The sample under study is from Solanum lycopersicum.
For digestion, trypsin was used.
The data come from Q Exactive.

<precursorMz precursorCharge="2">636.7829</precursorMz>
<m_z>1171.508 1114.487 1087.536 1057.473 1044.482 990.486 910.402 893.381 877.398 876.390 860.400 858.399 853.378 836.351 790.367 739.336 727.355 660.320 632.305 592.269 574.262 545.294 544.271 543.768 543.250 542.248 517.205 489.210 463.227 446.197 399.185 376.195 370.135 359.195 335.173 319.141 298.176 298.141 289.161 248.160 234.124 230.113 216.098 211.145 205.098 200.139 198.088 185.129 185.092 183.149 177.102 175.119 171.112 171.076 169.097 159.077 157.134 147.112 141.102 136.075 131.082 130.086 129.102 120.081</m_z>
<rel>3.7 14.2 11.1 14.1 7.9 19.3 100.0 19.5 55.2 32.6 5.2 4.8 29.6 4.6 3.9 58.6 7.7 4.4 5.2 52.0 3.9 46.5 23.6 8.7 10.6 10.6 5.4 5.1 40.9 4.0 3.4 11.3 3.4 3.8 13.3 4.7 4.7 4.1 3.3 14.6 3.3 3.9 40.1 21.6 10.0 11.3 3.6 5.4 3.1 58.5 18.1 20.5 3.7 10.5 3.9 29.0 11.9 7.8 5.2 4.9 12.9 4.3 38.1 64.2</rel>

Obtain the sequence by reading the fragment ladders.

With m/z 636.7829 and charge 2+, the precursor has a neutral mass of 1271.551 Da.

y ions in order from the C-terminus, measured from water plus a proton (19.018):
y1 175.119: +156.101 = R
y2 289.161: +114.042 = N
y3 376.195: +87.034 = S
y4 463.227: +87.032 = S
y5 592.269: +129.042 = E
y6 739.336: +147.067 = F
y7 853.378: +114.042 = N
y8 910.402: +57.024 = G
y9 1057.473: +147.071 = F
y10 1114.487: +57.014 = G
y11 1171.508: +57.021 = G
Gap from the last y ion to MH+: 101.05 = T

Beginning at a proton (1.007), read the b ions from the N-terminus:
b2 159.077: +158.070 = a gap that may be A + S, or G + T (this step gives no order)
b3 216.098: +57.021 = G

The matched peptide reads TGGFGNFESSNR and has a calculated mass of 1271.553 Da.

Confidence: confident
Peak assignments: y1 +R (175.119), y2 +N (289.161), y3 +S (376.195), y4 +S (463.227), y5 +E (592.269), y6 +F (739.336), y7 +N (853.378), y8 +G (910.402), y9 +F (1057.473), y10 +G (1114.487), y11 +G (1171.508), b2 +TG (159.077), b3 +G (216.098), y4-NH3 (446.197), y5-H2O (574.262), y7-NH3 (836.351), y8-NH3 (893.381), b3-H2O (198.088), b6-NH3 (517.205), a2 (131.082), internal GF-CO (177.102), internal GF (205.098), internal FGN (319.141), Imm-F (120.081)